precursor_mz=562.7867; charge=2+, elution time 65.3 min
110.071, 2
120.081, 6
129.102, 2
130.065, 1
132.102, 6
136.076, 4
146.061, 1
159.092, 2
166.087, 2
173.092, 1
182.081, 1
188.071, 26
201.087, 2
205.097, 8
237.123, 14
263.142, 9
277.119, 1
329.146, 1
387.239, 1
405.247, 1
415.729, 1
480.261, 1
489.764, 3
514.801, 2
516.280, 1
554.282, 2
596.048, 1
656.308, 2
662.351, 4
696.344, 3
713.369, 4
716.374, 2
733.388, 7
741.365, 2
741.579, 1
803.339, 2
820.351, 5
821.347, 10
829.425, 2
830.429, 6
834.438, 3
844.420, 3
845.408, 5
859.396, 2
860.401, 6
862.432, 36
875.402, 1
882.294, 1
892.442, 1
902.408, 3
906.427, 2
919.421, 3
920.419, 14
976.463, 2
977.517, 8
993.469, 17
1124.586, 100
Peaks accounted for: 132.102 [y1] | 263.142 [y2] | 405.247 [b3] | 662.351 [b5] | 733.388 [b6] | 862.432 [b7] | 993.469 [b8] | 387.239 [b3-H2O] | 516.280 [b4-NH3] | 844.420 [b7-H2O] | 845.408 [b7-NH3] | 834.438 [a7] | 329.146 [internal QEA] | 136.076 [immonium Y]
Likeliest peptide: KYIQEAEML
Confidence in the match: very high
Modified residues: none | Monoisotopic mass: 1123.5583 Da | Mass error: +0.4 ppm | Matched intensity: 27% | Backbone bonds with an ion: 5 of 8 | From protein: Cleavage stimulation factor subunit 1 (CSTF1, Q05048) | Precursor neutral mass: 1123.559 Da | Order taken from the database: K1-I3, Q4-E5

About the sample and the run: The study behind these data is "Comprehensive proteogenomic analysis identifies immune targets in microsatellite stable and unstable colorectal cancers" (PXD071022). Sample source (organism): Homo sapiens. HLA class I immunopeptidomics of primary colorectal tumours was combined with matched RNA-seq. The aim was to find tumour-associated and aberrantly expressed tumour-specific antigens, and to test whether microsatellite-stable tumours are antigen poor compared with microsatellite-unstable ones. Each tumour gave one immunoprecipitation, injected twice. Proteolytic digestion was not part of the sample preparation. The instrument was Orbitrap Ascend.